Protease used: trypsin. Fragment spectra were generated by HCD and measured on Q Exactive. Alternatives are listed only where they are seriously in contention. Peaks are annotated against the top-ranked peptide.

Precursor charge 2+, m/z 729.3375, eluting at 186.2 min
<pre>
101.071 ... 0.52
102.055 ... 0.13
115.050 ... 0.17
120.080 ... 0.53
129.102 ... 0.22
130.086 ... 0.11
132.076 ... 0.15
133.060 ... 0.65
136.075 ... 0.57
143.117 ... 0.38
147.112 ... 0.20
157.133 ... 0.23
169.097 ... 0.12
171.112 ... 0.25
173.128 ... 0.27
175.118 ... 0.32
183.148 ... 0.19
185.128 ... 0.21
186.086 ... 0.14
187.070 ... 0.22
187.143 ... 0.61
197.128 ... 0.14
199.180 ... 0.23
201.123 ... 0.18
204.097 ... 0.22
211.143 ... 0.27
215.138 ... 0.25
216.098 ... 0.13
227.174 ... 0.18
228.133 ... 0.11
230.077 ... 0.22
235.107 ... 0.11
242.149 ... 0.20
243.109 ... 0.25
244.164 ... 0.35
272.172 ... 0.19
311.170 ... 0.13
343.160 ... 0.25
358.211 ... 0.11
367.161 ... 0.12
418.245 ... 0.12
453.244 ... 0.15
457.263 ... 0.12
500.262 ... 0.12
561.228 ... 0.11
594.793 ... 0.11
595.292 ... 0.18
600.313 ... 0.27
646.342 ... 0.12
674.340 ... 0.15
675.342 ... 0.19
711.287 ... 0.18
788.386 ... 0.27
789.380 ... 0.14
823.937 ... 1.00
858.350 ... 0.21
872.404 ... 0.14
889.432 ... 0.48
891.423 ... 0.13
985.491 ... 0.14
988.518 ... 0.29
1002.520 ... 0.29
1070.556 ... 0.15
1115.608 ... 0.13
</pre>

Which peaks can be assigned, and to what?
- y1, 133.060
- imm Y, 136.075
- imm F, 120.080
- imm Q, 101.071
- b6, 600.313
- b3, 243.109
- y2-17, 187.070
- y2, 204.097
- y8, 858.350
- y7, 711.287
- b2, 115.050
- b5, 453.244
- y2-18, 186.086
- imm E, 102.055
- y3, 367.161
- internal PLF, 358.211

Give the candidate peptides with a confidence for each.
GGQPLFFGEGTYAN, almost certain, 99%

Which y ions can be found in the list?
y1, y2, y3, y7 and y8.

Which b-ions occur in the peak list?
b2, b3, b5 and b6.

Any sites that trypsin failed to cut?
The peptide contains none.

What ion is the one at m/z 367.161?
m/z 367.161 = y3; the last 3 residues (YAN), charge 1+.